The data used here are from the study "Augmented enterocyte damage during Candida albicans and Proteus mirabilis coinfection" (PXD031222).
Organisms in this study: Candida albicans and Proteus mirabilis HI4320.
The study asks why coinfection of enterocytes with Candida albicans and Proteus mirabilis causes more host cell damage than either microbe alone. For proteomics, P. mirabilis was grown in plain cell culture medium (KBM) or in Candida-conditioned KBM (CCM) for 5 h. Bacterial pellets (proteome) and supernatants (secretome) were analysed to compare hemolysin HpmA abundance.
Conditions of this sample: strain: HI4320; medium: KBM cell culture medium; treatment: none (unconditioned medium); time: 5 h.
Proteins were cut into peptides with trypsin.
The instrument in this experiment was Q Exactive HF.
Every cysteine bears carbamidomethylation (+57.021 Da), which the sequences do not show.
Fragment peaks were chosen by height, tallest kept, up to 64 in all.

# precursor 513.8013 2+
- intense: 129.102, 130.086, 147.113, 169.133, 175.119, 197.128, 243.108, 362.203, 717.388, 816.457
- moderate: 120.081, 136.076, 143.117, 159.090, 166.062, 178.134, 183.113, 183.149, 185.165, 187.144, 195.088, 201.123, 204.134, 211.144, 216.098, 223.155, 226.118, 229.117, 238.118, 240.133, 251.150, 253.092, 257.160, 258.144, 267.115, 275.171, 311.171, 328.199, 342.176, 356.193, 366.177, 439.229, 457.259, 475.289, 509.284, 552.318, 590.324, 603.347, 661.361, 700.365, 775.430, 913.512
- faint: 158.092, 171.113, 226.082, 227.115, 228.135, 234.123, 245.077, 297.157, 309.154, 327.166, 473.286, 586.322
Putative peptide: LPVNQISQK
Confidence: 0.99
Mods: none
Chemical formula: C45H79N13O14
Calculated monoisotopic mass: 1025.5869 Da
Matched intensity: 48%
Bonds covered: 8 of 8
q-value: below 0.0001
Residues the ladder does not order: none
Peaks accounted for: 147.113 (y1) | 275.171 (y2) | 362.203 (y3) | 475.289 (y4) | 603.347 (y5) | 717.388 (y6) | 816.457 (y7) | 913.512 (y8) | 457.259 (y8 2+) | 211.144 (b2) | 552.318 (b5) | 129.102 (y1-H2O) | 130.086 (y1-NH3) | 257.160 (y2-H2O) | 258.144 (y2-NH3) | 586.322 (y5-NH3) | 700.365 (y6-NH3) | 183.149 (a2) | 311.171 (int(PVN)) | 342.176 (int(VNQ)) | 356.193 (int(NQI)) | 439.229 (int(PVNQ))